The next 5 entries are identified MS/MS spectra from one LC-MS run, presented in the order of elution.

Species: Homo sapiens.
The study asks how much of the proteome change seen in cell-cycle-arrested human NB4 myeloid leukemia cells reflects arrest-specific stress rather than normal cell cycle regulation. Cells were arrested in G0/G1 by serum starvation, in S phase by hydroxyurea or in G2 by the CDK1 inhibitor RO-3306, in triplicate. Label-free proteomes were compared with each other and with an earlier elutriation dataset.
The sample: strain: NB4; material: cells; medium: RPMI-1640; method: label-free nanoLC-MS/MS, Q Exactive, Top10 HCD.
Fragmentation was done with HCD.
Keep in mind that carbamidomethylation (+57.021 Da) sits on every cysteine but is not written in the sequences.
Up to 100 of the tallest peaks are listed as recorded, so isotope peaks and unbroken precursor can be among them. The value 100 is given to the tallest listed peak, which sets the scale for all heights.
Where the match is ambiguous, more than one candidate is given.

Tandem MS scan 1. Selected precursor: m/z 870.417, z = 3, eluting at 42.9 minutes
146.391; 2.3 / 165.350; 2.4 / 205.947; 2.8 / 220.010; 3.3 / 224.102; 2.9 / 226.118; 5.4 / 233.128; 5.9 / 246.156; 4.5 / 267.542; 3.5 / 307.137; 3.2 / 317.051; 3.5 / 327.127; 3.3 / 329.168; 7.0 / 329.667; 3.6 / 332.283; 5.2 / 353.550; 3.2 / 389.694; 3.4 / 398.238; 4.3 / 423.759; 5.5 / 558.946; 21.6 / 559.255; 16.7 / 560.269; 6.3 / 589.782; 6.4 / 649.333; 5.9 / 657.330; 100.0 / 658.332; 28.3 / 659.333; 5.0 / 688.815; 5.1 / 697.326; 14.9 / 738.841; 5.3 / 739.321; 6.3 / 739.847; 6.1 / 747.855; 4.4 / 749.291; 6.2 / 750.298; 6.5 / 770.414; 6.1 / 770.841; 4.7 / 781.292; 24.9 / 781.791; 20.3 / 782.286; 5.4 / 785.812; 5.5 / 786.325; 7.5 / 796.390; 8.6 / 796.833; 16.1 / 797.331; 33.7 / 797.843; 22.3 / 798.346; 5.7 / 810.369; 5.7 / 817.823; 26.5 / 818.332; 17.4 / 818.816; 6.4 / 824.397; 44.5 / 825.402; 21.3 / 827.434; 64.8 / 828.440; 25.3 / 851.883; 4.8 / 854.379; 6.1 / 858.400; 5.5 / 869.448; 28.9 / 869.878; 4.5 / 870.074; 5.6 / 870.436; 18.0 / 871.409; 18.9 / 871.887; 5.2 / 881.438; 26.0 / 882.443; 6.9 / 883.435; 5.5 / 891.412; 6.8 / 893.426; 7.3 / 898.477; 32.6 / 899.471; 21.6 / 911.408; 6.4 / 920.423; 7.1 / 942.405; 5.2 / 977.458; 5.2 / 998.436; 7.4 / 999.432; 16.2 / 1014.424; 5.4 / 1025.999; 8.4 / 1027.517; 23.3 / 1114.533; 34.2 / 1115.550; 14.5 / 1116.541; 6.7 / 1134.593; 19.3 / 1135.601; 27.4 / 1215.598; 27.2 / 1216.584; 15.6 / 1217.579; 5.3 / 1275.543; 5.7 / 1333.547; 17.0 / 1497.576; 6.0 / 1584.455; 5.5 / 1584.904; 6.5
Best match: GGGGSSRPPAPQENTTSEAGLPQGEAR isolated at M+1 [0.90]
Modified residues: none
Formula: C105H170N36O42
Calculated mass: 2607.2273 Da
Backbone bonds with an ion: 12 of 26
Peak labels: internal-PQ at 226.118 | y2+ at 246.156 | y6++ at 329.168 | y6++ isotope at 329.667 | b7+ at 559.255 | y5+ at 560.269 | b13++ at 589.782 | y6+ at 657.330 | y6+ isotope at 658.332 | y6+ 2nd isotope at 659.333 | b15-NH3++ at 688.815 | b15++ at 697.326 | b16-H2O++ at 738.841 | b16++ at 747.855 | y7+ at 770.414 | b10+ at 824.397 | b10+ isotope at 825.402 | y8+ at 827.434 | y8+ isotope at 828.440 | y9-NH3+ at 881.438 | y9-NH3+ isotope at 882.443 | b19++ at 891.412 | y9+ at 898.477 | b20-NH3++ at 911.408 | y10+ at 1027.517 | y11+ at 1114.533 | y12+ at 1215.598

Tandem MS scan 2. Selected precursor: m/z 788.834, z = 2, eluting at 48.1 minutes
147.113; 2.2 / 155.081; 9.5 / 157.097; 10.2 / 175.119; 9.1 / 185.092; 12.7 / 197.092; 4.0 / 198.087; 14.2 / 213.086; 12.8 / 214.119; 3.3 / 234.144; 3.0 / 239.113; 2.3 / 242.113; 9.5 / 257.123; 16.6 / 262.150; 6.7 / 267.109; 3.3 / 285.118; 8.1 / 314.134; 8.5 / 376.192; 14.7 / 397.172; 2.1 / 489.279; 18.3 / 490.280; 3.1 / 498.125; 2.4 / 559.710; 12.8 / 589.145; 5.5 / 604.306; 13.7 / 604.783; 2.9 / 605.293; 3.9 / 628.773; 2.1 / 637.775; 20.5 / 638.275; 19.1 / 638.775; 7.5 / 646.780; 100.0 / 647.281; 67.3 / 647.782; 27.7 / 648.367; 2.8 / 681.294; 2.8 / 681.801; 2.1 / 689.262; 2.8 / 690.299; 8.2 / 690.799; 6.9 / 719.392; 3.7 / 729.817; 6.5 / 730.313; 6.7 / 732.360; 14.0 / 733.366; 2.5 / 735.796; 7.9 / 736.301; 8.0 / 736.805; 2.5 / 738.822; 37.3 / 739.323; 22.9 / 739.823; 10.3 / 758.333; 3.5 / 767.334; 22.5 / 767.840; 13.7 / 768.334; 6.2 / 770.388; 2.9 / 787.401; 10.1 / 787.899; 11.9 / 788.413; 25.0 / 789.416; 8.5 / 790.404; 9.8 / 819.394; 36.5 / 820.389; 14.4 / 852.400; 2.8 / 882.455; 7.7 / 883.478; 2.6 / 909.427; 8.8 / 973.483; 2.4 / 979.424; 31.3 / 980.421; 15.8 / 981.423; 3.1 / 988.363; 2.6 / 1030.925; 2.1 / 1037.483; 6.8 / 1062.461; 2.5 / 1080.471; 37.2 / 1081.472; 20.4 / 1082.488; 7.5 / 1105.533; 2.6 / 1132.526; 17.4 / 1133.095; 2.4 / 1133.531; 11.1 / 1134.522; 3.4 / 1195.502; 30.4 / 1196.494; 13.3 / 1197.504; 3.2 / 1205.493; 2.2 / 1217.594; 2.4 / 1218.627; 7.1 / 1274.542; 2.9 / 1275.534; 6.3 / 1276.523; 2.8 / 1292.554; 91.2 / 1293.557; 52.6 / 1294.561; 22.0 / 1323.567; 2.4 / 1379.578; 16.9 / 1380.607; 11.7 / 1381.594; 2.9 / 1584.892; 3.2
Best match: [Carbamyl]-GPSPDTCSQDLNSR [0.99]
Modified residues: carbamylation on the N-terminus
Formula: C60H97N21O27S
Calculated mass: 1575.6583 Da
Backbone bonds with an ion: 13 of 13
Peak labels: internal-PS-CO at 157.097 | y1+ at 175.119 | internal-PS at 185.092 | b2+ at 198.087 | internal-PD at 213.086 | a3+ at 257.123 | y2+ at 262.150 | b3-H2O+ at 267.109 | b3+ at 285.118 | internal-PDT at 314.134 | y3+ at 376.192 | internal-PSPD at 397.172 | y4+ at 489.279 | y4+ isotope at 490.280 | y5+ at 604.306 | y11-H2O++ at 637.775 | y11-H2O++ isotope at 638.275 | y11-H2O++ 2nd isotope at 638.775 | y11++ at 646.780 | y11++ isotope at 647.281 | y11++ 2nd isotope at 647.782 | y12-H2O++ at 681.294 | y12-H2O++ isotope at 681.801 | y12++ at 690.299 | y12++ isotope at 690.799 | y13-H2O++ at 729.817 | y13-NH3++ at 730.313 | y6+ at 732.360 | y6+ isotope at 733.366 | y13++ at 738.822 | y13++ isotope at 739.323 | y13++ 2nd isotope at 739.823 | y7+ at 819.394 | y8+ at 979.424 | y8+ isotope at 980.421 | y8+ 2nd isotope at 981.423 | y9-H2O+ at 1062.461 | y9+ at 1080.471 | y9+ isotope at 1081.472 | y10+ at 1195.502 | y11-H2O+ at 1274.542 | y11-NH3+ at 1275.534 | y11+ at 1292.554 | y11+ isotope at 1293.557 | y11+ 2nd isotope at 1294.561 | y12+ at 1379.578

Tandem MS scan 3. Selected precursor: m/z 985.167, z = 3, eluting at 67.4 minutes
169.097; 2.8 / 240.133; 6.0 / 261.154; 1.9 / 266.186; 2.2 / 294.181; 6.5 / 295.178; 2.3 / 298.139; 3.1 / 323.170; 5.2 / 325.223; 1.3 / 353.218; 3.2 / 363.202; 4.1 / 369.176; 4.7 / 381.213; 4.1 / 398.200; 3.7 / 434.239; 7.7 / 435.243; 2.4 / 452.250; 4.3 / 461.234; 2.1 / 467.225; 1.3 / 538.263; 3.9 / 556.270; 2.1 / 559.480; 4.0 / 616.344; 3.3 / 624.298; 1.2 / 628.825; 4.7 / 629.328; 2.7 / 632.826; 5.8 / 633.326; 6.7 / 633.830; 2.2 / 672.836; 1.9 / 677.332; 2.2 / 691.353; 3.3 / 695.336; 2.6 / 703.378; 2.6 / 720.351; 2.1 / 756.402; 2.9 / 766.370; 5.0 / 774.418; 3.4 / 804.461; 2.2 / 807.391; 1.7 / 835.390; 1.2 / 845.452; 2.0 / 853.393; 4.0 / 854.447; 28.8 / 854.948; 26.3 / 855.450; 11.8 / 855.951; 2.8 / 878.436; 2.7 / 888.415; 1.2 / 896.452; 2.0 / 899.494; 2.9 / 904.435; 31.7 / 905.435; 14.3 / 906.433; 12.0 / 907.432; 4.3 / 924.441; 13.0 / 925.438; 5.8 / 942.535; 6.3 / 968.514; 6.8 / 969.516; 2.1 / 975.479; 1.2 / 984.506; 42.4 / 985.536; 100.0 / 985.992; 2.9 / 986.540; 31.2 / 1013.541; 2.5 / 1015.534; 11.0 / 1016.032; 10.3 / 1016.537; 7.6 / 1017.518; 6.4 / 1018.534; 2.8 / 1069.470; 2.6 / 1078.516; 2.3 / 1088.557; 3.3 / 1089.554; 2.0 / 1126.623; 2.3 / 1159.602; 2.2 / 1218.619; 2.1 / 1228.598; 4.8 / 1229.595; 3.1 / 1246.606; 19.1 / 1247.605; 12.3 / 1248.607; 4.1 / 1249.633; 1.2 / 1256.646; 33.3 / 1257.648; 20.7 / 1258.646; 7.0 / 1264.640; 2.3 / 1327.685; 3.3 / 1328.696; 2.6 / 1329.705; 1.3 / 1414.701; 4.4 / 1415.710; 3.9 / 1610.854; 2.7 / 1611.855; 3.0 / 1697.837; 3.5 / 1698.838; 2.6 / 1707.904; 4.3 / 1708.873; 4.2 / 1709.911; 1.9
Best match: PEAAPASAASAPGPAPPVSAPAALPSSTAAENK [0.99]
Modified residues: none
Formula: C128H205N35O45
Calculated mass: 2952.4829 Da
Backbone bonds with an ion: 22 of 32
Peak labels: internal-AP at 169.097 | internal-AAP at 240.133 | y2+ at 261.154 | internal-PPV at 294.181 | b3+ at 298.139 | internal-APGP at 323.170 | internal-PAAL at 353.218 | internal-PAPP at 363.202 | b4+ at 369.176 | internal-PPVS at 381.213 | internal-PASAA at 398.200 | internal-PPVSA at 452.250 | y4+ at 461.234 | b7+ at 624.298 | y13++ at 628.825 | y13++ isotope at 629.328 | y6+ at 633.326 | b8-H2O+ at 677.332 | b8+ at 695.336 | y7+ at 720.351 | b9+ at 766.370 | y8+ at 807.391 | b10-H2O+ at 835.390 | y18-H2O++ at 845.452 | b10+ at 853.393 | y18++ at 854.447 | y18++ isotope at 854.948 | y18++ 2nd isotope at 855.450 | y18++ 3rd isotope at 855.951 | y9+ at 904.435 | y9+ isotope at 905.435 | y9+ 2nd isotope at 906.433 | y9+ 3rd isotope at 907.432 | b11+ at 924.441 | b11+ isotope at 925.438 | y22++ at 1015.534 | y22++ isotope at 1016.032 | y22++ 2nd isotope at 1016.537 | y10+ at 1017.518 | b13+ at 1078.516 | y11+ at 1088.557 | y11+ isotope at 1089.554 | y12+ at 1159.602 | b15-H2O+ at 1228.598 | b15-H2O+ isotope at 1229.595 | b15+ at 1246.606 | b15+ isotope at 1247.605 | b15+ 2nd isotope at 1248.607 | y13+ at 1256.646 | y13+ isotope at 1257.648 | y13+ 2nd isotope at 1258.646 | y14+ at 1327.685 | y14+ isotope at 1328.696 | y14+ 2nd isotope at 1329.705 | y15+ at 1414.701 | y15+ isotope at 1415.710 | y17+ at 1610.854 | y17+ isotope at 1611.855 | b20+ at 1697.837 | b20+ isotope at 1698.838 | y18+ at 1707.904

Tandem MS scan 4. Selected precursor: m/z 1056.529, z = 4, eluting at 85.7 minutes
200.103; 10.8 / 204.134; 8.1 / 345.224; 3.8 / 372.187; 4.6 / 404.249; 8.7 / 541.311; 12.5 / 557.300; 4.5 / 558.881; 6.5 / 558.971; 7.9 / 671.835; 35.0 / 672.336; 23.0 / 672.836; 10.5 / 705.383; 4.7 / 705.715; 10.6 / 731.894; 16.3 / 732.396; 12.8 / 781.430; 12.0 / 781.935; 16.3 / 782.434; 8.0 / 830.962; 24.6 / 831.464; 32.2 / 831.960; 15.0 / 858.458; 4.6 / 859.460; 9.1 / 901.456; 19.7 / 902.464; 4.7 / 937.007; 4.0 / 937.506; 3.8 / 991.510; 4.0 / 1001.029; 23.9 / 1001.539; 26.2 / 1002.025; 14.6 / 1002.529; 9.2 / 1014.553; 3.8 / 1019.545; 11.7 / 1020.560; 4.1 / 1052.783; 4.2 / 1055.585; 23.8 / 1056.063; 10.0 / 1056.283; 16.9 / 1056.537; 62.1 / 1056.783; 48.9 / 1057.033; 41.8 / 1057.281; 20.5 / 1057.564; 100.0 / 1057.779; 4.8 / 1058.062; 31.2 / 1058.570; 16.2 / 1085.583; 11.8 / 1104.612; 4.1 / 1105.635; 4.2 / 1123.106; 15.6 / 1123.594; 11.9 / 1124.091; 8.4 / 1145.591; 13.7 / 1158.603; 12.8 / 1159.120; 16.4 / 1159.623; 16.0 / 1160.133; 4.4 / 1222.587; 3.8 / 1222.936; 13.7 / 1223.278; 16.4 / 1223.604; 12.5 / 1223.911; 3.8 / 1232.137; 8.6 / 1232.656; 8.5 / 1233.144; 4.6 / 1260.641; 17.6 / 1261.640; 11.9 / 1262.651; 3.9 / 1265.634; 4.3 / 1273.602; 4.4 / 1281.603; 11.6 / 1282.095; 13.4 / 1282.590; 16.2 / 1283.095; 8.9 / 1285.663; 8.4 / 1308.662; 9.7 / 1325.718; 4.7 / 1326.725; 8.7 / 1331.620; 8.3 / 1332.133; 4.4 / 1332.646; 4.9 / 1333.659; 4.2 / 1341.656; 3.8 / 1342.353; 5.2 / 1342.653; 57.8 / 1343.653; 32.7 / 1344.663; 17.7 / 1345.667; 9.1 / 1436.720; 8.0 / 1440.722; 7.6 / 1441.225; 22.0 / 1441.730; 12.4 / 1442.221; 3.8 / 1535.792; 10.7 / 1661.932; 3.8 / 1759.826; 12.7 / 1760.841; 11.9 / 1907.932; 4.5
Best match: AQATGKPPQYIAVHVVPDQLMAFGGSSEPCALCSLHSIGK isolated at M+1 [0.90]
Modified residues: only the fixed ones
Formula: C185H293N51O56S3
Calculated mass: 4221.0809 Da
Backbone bonds with an ion: 21 of 39
Peak labels: b2+ at 200.103 | y2+ at 204.134 | b4+ at 372.187 | y4+ at 404.249 | y5+ at 541.311 | b6+ at 557.300 | y12++ at 671.835 | y12++ isotope at 672.336 | y12++ 2nd isotope at 672.836 | b20+++ at 705.383 | b20+++ isotope at 705.715 | b14++ at 731.894 | b14++ isotope at 732.396 | b15++ at 781.430 | b15++ isotope at 781.935 | b15++ 2nd isotope at 782.434 | b16++ at 830.962 | b16++ isotope at 831.464 | b16++ 2nd isotope at 831.960 | y8+ at 901.456 | y8+ isotope at 902.464 | b18++ at 937.007 | b18++ isotope at 937.506 | b19++ at 1001.029 | b19++ isotope at 1001.539 | y9+ at 1014.553 | p++++ at 1056.283 | p++++ isotope at 1056.537 | p++++ 2nd isotope at 1056.783 | p++++ 3rd isotope at 1057.033 | y10+ at 1085.583 | b21++ at 1123.106 | b22++ at 1158.603 | y34+++ at 1222.587 | b23++ at 1232.137 | b24++ at 1260.641 | b36+++ at 1273.602 | y24++ at 1281.603 | y24++ isotope at 1282.095 | y24++ 2nd isotope at 1282.590 | y24++ 3rd isotope at 1283.095 | b13+ at 1325.718 | b13+ isotope at 1326.725 | y38+++ at 1341.656 | y12+ at 1342.653 | y12+ isotope at 1343.653 | y12+ 2nd isotope at 1344.663 | y12+ 3rd isotope at 1345.667 | b28++ at 1440.722 | b28++ isotope at 1441.225 | b28++ 2nd isotope at 1441.730 | b28++ 3rd isotope at 1442.221 | y17+ at 1759.826 | y17+ isotope at 1760.841

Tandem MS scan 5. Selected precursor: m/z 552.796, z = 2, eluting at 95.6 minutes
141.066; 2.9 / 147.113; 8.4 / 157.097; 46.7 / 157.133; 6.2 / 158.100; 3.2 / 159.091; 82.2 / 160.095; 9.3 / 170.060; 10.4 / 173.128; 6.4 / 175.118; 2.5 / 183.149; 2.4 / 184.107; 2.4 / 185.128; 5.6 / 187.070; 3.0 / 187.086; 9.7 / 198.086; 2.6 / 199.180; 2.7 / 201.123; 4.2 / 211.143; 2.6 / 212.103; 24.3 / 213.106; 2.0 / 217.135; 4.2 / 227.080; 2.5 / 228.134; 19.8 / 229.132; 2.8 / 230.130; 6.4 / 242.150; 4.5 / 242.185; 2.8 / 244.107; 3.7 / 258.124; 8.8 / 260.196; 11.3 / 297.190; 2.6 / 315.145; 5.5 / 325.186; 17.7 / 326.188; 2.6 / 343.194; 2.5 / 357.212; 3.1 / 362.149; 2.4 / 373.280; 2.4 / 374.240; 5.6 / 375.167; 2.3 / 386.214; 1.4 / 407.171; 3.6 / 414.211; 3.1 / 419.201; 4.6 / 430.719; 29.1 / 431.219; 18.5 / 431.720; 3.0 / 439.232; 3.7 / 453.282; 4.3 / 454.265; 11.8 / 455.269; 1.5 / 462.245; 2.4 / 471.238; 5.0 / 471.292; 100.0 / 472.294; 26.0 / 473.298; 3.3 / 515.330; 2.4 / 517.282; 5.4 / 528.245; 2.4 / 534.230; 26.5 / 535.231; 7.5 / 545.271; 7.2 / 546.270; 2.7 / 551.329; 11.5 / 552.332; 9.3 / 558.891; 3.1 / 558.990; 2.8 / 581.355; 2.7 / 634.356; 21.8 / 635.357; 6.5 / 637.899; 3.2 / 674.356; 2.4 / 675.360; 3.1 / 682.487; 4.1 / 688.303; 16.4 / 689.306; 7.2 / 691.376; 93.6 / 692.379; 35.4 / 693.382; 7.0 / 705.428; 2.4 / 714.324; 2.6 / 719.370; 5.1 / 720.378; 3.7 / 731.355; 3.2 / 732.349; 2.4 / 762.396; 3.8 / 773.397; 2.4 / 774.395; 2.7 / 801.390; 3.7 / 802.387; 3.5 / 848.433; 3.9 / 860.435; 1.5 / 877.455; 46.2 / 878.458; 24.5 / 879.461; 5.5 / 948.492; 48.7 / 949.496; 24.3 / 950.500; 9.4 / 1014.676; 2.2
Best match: [Carbamyl]-IAWGYPNLK [0.99]
Modified residues: carbamylation on the N-terminus
Formula: C53H77N13O13
Calculated mass: 1103.5764 Da
Backbone bonds with an ion: 8 of 8
Peak labels: y1+ at 147.113 | b1+ at 157.097 | b1+ isotope at 158.100 | imm(W) at 159.091 | imm(W) isotope at 160.095 | internal-PN-CO at 184.107 | internal-PN at 212.103 | internal-PN isotope at 213.106 | b2+ at 228.134 | internal-AW-CO at 230.130 | y2-H2O+ at 242.185 | internal-WG at 244.107 | internal-AW at 258.124 | y2+ at 260.196 | internal-AWG at 315.145 | internal-PNL at 325.186 | internal-PNL isotope at 326.188 | y3-NH3+ at 357.212 | y3+ at 374.240 | internal-YPN at 375.167 | a3+ at 386.214 | internal-WGY at 407.171 | b3+ at 414.211 | y7-NH3++ at 430.719 | y7-NH3++ isotope at 431.219 | y7-NH3++ 2nd isotope at 431.720 | y7++ at 439.232 | y4-H2O+ at 453.282 | y4-NH3+ at 454.265 | y4-NH3+ isotope at 455.269 | b4+ at 471.238 | y4+ at 471.292 | y4+ isotope at 472.294 | y4+ 2nd isotope at 473.298 | y5+ at 634.356 | y5+ isotope at 635.357 | y6-NH3+ at 674.356 | y6+ at 691.376 | y6+ isotope at 692.379 | y6+ 2nd isotope at 693.382 | b6+ at 731.355 | y7-NH3+ at 860.435 | y7+ at 877.455 | y7+ isotope at 878.458 | y7+ 2nd isotope at 879.461 | y8+ at 948.492 | y8+ isotope at 949.496 | y8+ 2nd isotope at 950.500